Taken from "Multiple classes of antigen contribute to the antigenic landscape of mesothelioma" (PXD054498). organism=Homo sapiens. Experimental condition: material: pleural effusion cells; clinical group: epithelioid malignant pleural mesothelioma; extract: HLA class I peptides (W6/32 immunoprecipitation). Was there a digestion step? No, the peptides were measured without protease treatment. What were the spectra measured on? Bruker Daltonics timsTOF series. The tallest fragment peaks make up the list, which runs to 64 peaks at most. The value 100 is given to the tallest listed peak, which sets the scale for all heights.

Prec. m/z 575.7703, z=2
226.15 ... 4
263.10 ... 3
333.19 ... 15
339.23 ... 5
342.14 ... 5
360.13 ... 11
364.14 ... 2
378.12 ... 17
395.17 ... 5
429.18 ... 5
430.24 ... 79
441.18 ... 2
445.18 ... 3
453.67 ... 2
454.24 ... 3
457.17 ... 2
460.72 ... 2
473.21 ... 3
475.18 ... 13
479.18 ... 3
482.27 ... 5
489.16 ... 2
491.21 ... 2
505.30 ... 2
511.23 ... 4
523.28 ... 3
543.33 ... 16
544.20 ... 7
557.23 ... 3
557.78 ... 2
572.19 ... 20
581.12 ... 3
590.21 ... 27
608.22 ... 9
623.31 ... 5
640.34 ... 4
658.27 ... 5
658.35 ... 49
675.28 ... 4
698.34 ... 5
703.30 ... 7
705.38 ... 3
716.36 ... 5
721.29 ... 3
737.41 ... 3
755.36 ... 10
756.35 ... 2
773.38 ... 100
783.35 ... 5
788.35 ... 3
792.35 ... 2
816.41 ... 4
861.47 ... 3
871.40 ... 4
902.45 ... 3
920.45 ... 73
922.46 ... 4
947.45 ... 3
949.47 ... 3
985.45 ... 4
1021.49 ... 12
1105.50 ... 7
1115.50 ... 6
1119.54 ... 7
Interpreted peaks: y2 +KW = 333.19 | y3 +P = 430.24 | y4 +L = 543.33 | y5 +D = 658.35 | y6 +D = 773.38 | y7 +F = 920.45 | y7²⁺ = 460.72 | y8 +T = 1021.49 | b5 = 608.22 | b6 +L = 721.29 | y5-H2O = 640.34 | y6-H2O = 755.36 | y6-NH3 = 756.35 | b4-H2O = 475.18 | b5-H2O = 590.21 | b6-H2O = 703.30 | int. FD = 263.10 | int. FDD = 378.12 | int. TFDD = 479.18 | int. FDDL = 491.21
Candidate peptides:
1) ETFDDLPKW [99%]
PTMs: none; Precursor error: -7.1 ppm; Bonds covered: 7 of 8